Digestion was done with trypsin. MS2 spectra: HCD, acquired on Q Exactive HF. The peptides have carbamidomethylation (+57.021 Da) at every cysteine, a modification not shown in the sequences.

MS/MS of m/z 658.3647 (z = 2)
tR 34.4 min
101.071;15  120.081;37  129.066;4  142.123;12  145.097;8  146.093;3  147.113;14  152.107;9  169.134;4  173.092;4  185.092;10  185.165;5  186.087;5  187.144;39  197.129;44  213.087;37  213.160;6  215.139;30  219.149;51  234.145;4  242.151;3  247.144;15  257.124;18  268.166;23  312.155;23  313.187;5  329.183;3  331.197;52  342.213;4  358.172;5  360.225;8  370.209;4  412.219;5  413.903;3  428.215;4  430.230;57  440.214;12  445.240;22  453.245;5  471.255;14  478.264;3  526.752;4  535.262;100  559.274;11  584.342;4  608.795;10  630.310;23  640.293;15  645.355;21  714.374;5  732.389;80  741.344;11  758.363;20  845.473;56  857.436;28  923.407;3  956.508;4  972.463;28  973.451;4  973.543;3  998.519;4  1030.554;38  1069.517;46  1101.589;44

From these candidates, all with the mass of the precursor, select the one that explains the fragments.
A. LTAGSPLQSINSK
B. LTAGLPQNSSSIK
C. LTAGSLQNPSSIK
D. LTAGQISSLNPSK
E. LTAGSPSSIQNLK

D - LTAGQISSLNPSK. Matched b and y ions: 7 for A, 5 for B, 7 for C, 12 for D and 6 for E.

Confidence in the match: firm
Labelled peaks:
* 101.071 = immonium Q
* 129.066 = AG internal
* 145.097 = TA-CO internal
* 147.113 = y1
* 173.092 = TA internal
* 185.092 = PS internal
* 186.087 = GQ internal
* 187.144 = a2
* 197.129 = b2-H2O
* 215.139 = b2
* 234.145 = y2
* 242.151 = QI internal
* 257.124 = AGQ internal
* 268.166 = b3-H2O
* 313.187 = y3-H2O
* 329.183 = QIS internal
* 331.197 = y3
* 358.172 = TAGQ internal
* 370.209 = AGQI internal
* 412.219 = SLNP internal
* 428.215 = y4-NH3
* 445.240 = y4
* 453.245 = b5-H2O
* 471.255 = b5
* 478.264 = y9-H2O^2+
* 584.342 = b6
* 645.355 = y6
* 714.374 = y7-H2O
* 732.389 = y7
* 845.473 = y8
* 956.508 = y9-NH3
* 1030.554 = y10
* 1101.589 = y11
Looks chimeric with: VFPDVQAEPGEK/2 at m/z 658.33, with b2 247.144, y4 430.230, y5 559.274, y6 630.310, y7 758.363, y8 857.436, y9 972.463, y10 1069.517